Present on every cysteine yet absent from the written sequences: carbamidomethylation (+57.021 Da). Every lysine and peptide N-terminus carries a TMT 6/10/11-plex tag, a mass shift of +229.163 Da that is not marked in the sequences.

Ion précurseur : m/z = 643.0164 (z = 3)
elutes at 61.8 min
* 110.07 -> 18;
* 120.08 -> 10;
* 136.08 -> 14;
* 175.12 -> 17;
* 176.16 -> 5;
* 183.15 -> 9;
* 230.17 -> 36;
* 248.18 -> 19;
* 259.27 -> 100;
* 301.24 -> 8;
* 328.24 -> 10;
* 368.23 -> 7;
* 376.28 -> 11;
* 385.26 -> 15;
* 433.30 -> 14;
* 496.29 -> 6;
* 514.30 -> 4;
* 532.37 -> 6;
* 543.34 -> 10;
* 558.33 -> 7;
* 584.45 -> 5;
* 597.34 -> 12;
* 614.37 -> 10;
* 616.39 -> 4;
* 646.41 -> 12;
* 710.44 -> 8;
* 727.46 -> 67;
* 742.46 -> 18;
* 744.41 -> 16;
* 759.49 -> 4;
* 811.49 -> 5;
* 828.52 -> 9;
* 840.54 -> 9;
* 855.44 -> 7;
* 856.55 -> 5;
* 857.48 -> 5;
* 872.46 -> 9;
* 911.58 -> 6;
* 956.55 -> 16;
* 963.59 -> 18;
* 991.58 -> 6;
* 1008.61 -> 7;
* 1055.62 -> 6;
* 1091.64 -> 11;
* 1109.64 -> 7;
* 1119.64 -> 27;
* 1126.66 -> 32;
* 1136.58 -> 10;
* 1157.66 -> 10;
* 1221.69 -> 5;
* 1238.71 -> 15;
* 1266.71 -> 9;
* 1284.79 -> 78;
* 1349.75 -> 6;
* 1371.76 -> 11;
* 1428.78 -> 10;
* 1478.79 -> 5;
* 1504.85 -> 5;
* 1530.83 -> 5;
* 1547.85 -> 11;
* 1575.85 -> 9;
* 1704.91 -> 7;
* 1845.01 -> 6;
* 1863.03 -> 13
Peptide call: RLIDTYQFM[Oxidation]EPLR (confidence 99%)
Monoisotopic mass: 1926.0236 Da; Precursor mass error: +1.9 ppm; Cleavages seen: 7 of 12; Organism: Bacillus subtilis; Residues whose order the peaks leave open: R1-T5, P11-L12
Annotated peaks:
whole tag	230.17
b7	1119.64
a6	963.59
y1	175.12
y6-CH4SO	744.41
y3	385.26
a8	1238.71
Imm-Y	136.08
y5-CH4SO	597.34
a7	1091.64
y9-CH4SO	1136.58
Imm-F	120.08
b11-CH4SO	1575.85
b5	828.52
b8	1266.71
y7-CH4SO	872.46
b4-NH3	710.44
y3-NH3	368.23
b6(2+)	496.29
b9-CH4SO	1349.75
b6	991.58
b5-NH3	811.49
b10-CH4SO	1478.79
a3	584.45
y4	514.30

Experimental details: Sample source (organism): Bacillus subtilis PY79. Sample conditions: strain: PY79; material: mature spores; extract: high pH reversed-phase peptide fraction; fraction: 5. Protease: trypsin. Spectra were acquired on Orbitrap Fusion.